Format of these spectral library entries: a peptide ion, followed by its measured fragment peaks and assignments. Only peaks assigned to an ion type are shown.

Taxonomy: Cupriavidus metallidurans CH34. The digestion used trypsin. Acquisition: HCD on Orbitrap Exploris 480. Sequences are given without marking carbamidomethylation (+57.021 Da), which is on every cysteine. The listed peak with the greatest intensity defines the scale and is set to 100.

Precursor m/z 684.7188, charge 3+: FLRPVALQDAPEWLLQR
157.134 7 = internal AL-28
159.092 17 = W immonium
169.097 7 = internal AP
169.133 13 = internal PV-28
175.119 27 = y1
185.129 6 = internal AL
187.071 8 = internal DA
197.128 11 = internal PV
199.107 15 = internal PE-28
227.103 24 = internal PE
233.165 14 = a2
242.150 11 = internal LQ
244.093 17 = internal QD
261.157 8 = b2
303.177 11 = y2
357.176 8 = internal LQD
399.248 7 = b7^2+
412.185 7 = internal QDAP
413.180 14 = internal PEW
416.263 20 = y3
471.265 20 = y7^2+
529.348 17 = y4
715.425 47 = y5
769.512 18 = a7
797.505 37 = b7
844.467 23 = y6
941.519 100 = y7
1012.555 14 = y8
1040.588 56 = b9
1111.626 23 = b10
1127.580 19 = y9
Certainty: 0.99

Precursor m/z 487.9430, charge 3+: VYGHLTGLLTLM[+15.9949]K
229.117 15 = b4^2+
230.149 100 = y2-64
235.144 43 = a2
294.149 94 = y2
308.172 21 = internal GHL
343.235 18 = y3-64
358.151 90 = internal YGH
407.233 66 = y3
429.224 20 = a4
444.284 63 = y4-64
457.219 26 = b4
471.237 35 = internal YGHL
508.278 64 = y4
557.366 33 = y5-64
570.298 13 = b5
621.366 26 = y5
710.374 16 = b7-18
728.372 44 = b7
791.466 13 = y7
828.517 29 = y8-64
841.461 26 = b8
892.519 17 = y8
941.600 20 = y9-64
1005.599 17 = y9
Certainty: 0.99

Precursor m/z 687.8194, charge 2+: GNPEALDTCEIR
155.045 11 = b2-17
158.092 4 = y1-17
172.072 15 = b2
175.119 27 = y1
199.108 50 = internal PE-28
201.088 5 = internal EA
217.082 4 = internal DT
227.102 75 = internal PE
252.098 9 = b3-17
269.127 5 = b3
288.202 22 = y2
298.139 42 = internal PEA
381.139 18 = b4-17
417.249 3 = y3
452.176 12 = b5-17
469.205 5 = b5
526.253 6 = internal PEALD
577.276 11 = y4
593.286 6 = y10-18^2+
602.288 20 = y10^2+
678.323 56 = y5
793.351 66 = y6
888.427 5 = y7-18
906.435 65 = y7
977.471 100 = y8
1088.502 11 = y9-18
1106.514 48 = y9
1203.565 24 = y10
Certainty: 0.99